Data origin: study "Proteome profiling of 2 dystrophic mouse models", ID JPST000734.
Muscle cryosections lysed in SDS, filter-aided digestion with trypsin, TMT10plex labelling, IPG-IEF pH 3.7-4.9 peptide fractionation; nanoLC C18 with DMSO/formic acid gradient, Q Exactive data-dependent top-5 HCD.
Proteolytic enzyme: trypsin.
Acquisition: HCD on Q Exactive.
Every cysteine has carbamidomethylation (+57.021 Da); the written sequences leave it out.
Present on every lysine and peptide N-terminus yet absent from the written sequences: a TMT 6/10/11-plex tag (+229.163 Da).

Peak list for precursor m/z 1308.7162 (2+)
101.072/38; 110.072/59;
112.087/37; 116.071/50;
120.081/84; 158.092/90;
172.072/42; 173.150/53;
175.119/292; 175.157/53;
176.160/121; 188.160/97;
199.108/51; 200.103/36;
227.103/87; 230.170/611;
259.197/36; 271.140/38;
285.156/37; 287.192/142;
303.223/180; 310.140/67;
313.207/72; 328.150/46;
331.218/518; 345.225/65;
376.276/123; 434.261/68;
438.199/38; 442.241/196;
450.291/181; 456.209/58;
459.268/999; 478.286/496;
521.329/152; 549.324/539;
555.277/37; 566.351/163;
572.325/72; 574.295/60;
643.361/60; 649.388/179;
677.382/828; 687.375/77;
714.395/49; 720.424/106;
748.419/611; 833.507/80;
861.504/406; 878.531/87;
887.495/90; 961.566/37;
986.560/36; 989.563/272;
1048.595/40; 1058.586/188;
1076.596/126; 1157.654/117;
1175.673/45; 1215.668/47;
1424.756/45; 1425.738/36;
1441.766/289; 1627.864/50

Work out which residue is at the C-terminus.
R, arginine.

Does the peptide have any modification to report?
No.

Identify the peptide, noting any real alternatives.
1. TFAQALQSVPETQVSILDNGLR: near certain

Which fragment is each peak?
[(175.119, "y1"), (345.225, "y3"), (459.268, "y4"), (574.295, "y5"), (687.375, "y6"), (887.495, "y8"), (986.560, "y9"), (1215.668, "y11"), (1441.766, "y13"), (1627.864, "y15"), (331.218, "b1"), (478.286, "b2"), (549.324, "b3"), (677.382, "b4"), (748.419, "b5"), (861.504, "b6"), (989.563, "b7"), (1076.596, "b8"), (1175.673, "b9"), (158.092, "y1-17"), (442.241, "y4-17"), (1058.586, "b8-18"), (1157.654, "b9-18"), (303.223, "a1"), (450.291, "a2"), (521.329, "a3"), (649.388, "a4"), (720.424, "a5"), (833.507, "a6"), (961.566, "a7"), (1048.595, "a8"), (172.072, "internal NG"), (199.108, "internal PE-28"), (200.103, "internal AQ"), (227.103, "internal PE"), (271.140, "internal AQA"), (285.156, "internal NGL"), (310.140, "internal PET-18"), (328.150, "internal PET"), (456.209, "internal PETQ"), (555.277, "internal PETQV"), (101.072, "imm(Q)"), (112.087, "imm(R-17)"), (120.081, "imm(F)"), (230.170, "whole tag")]

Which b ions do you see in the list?
b1, b2, b3, b4, b5, b6, b7, b8 and b9.